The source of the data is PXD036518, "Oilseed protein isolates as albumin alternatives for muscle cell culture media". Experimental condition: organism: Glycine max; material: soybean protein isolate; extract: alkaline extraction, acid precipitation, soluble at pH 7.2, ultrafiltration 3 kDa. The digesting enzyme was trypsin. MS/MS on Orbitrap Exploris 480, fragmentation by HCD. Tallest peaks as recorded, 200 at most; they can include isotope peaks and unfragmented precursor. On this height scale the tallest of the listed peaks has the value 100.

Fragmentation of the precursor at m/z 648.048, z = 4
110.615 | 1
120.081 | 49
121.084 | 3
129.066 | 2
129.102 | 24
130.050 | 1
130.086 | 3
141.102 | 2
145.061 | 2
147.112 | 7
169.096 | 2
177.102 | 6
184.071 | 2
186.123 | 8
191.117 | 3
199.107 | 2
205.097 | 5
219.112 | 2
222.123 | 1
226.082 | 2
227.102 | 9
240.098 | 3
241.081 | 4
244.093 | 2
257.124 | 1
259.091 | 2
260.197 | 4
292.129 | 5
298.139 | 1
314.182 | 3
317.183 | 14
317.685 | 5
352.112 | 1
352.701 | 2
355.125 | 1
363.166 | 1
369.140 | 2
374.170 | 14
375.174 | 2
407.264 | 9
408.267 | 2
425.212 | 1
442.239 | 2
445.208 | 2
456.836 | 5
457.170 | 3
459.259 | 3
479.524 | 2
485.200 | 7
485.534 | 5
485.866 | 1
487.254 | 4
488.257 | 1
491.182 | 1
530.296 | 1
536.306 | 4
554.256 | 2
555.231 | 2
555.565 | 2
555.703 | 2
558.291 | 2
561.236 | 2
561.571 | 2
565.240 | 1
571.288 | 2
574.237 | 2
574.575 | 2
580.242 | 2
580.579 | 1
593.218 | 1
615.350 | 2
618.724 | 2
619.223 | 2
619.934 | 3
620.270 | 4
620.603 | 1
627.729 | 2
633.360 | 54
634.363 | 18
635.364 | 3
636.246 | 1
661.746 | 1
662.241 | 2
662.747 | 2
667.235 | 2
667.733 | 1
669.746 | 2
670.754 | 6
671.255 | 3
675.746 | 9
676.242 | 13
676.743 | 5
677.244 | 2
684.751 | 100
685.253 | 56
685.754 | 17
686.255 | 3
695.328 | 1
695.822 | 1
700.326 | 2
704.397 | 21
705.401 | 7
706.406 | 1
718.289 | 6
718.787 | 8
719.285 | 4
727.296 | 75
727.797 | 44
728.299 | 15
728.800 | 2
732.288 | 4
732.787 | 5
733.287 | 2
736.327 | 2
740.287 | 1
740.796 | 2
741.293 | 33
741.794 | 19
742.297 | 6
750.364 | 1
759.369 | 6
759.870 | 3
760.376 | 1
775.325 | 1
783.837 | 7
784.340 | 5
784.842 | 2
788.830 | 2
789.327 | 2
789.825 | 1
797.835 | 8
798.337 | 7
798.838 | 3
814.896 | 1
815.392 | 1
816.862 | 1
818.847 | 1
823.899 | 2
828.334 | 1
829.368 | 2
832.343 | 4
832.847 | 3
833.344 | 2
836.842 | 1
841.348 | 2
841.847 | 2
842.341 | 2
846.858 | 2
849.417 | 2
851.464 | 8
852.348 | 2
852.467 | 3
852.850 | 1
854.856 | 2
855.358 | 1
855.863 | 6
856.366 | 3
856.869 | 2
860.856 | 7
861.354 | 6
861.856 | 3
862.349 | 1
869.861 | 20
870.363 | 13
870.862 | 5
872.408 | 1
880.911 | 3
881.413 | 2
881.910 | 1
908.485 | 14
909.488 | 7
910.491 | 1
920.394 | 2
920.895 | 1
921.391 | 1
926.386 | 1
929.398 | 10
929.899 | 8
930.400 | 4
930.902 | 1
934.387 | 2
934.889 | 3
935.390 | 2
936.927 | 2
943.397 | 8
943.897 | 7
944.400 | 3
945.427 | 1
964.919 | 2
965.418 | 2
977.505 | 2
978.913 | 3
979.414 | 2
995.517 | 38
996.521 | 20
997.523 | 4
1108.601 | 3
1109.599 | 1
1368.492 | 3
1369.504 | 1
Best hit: GKQQEEENEGSNILSGFAPEFLK with a calcium ion in place of two protons (+37.947 Da) (unlocalised)
Probability correct: 90%
From protein: Glycinin G2 (GY2, P04405) | Residues: 205-227 | Taxon: Glycine max | Measured neutral mass: 2588.163 Da
What each peak is: b12^2 = 684.751 | b12^2 isotope = 685.253 | y5 = 633.360 | immonium F = 120.081 | y9 = 995.517 | b13^2 = 741.293 | y1-H2O = 129.102 | y6 = 704.397 | b16^2 = 869.861 | y9 isotope = 996.521 | b13^2 isotope = 741.794 | y5 isotope = 634.363 | b12^2 2nd isotope = 685.754 | internal PEF = 374.170 | y5^2 = 317.183 | y8 = 908.485 | b16^2 isotope = 870.363 | b12-NH3^2 = 676.242 | y3 = 407.264 | b12-H2O^2 = 675.746 | internal PE = 227.102 | b2 = 186.123 | b14^2 = 797.835 | y7 = 851.464 | y8 isotope = 909.488 | y6 isotope = 705.401 | b14^2 isotope = 798.337 | b16-H2O^2 = 860.856 | y1 = 147.112 | b13^2 2nd isotope = 742.297 | b16-H2O^2 isotope = 861.354 | internal GF-CO = 177.102 | b16^2 2nd isotope = 870.862 | b13-NH3^2 = 732.787 | b12-NH3^2 isotope = 676.743 | y5^2 isotope = 317.685 | internal GF = 205.097 | internal SGF = 292.129 | y9 2nd isotope = 997.523 | b13-H2O^2 = 732.288 | y4 = 536.306 | b15-H2O^2 = 832.343 | internal PEFL = 487.254 | y2 = 260.197 | internal EE-H2O = 241.081 | y1-NH3 = 130.086 | b18^2 = 978.913 | b16-H2O^2 2nd isotope = 861.856 | b15-H2O^2 isotope = 832.847 | immonium F isotope = 121.084 | y7 isotope = 852.467 | b17-NH3^2 = 934.889 | y5 2nd isotope = 635.364 | b12^2 3rd isotope = 686.255 | b3 = 314.182 | y16^2 = 880.911 | y10 = 1108.601 | internal FA-CO = 191.117 | b12 = 1368.492 | b14^2 2nd isotope = 798.838 | b9^2 = 555.703 | y16^2 isotope = 881.413 | b6 = 700.326 | y6^2 = 352.701 | internal EN-H2O = 226.082 | b5 = 571.288 | b15^2 = 841.348 | internal PEF isotope = 375.174 | b14-NH3^2 = 789.327 | b11-H2O^2 = 618.724 | internal EN = 244.093 | b7 = 829.368 | b2-NH3 = 169.096 | internal FA = 219.112 | internal GS = 145.061 | b12-NH3^2 2nd isotope = 677.244 | b17-H2O^2 = 934.387 | b13-NH3^2 isotope = 733.287 | b11^2 = 627.729 | internal FAPE = 445.208 | b15^2 isotope = 841.847 | b14-H2O^2 = 788.830 | b18^2 isotope = 979.414 | b5-NH3 = 554.256 | b4 = 442.239 | b17-NH3^2 isotope = 935.390 | y9-H2O = 977.505 | internal PE-CO = 199.107 | internal EE = 259.091 | y17-NH3^2 = 936.927 | y3 isotope = 408.267 | b15-H2O^2 2nd isotope = 833.344 | b11-H2O^2 isotope = 619.223 | y5-H2O = 615.350 | internal SGFA = 363.166 | b4-NH3 = 425.212 | internal APE = 298.139 | y17^2 = 945.427 | internal QQ = 257.124 | y6 2nd isotope = 706.406 | y16^2 2nd isotope = 881.910 | y10 isotope = 1109.599 | b8-NH3 = 926.386 | b14-NH3^2 isotope = 789.825 | internal PEFL isotope = 488.257 | y8 2nd isotope = 910.491 | b12 isotope = 1369.504